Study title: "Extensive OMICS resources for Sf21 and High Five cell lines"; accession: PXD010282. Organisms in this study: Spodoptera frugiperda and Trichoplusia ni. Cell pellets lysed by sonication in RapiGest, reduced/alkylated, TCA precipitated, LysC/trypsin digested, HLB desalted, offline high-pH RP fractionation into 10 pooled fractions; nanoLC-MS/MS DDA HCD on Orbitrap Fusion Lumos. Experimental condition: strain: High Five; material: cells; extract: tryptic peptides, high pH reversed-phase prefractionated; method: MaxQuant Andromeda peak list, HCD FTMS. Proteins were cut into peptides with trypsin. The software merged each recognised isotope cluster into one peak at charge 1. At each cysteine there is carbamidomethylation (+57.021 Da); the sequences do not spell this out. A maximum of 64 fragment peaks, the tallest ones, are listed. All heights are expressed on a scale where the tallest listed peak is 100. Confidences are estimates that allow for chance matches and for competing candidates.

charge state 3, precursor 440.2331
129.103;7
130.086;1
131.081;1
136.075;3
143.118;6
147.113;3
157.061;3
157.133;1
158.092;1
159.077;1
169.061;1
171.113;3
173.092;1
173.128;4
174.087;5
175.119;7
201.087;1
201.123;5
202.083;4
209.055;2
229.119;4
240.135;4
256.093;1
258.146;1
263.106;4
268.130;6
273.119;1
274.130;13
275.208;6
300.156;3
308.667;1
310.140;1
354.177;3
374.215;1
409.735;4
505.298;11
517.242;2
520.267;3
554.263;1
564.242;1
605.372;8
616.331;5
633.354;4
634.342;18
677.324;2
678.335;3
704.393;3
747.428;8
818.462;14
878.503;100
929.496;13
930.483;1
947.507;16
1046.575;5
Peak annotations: 147.113 [y1 +K]; 275.208 [y2 +K]; 505.298 [y4 +TE]; 634.342 [y5 +E]; 747.428 [y6 +L]; 374.215 [y6^2]; 818.462 [y7 +A]; 409.735 [y7^2]; 947.507 [y8 +E]; 1046.575 [y9 +V]; 202.083 [b2 +NS]; 273.119 [b3 +A]; 129.103 [y1-H2O]; 130.086 [y1-NH3]; 616.331 [y5-H2O]; 308.667 [y5-H2O^2]; 929.496 [y8-H2O]; 930.483 [y8-NH3]; 256.093 [b3-NH3]; 354.177 [b4-H2O]; 554.263 [b6-H2O]; 174.087 [a2]; 240.135 [internal-SAV-H2O]; 258.146 [internal-SAV]; 300.156 [internal-AVE]
Best candidate: NSAVEALETEKK (almost certain, 99%)
Modified residues: none
Mass error: -0.1 ppm
Species: Trichoplusia ni
Order not shown by the fragments: N1-S2, T9-E10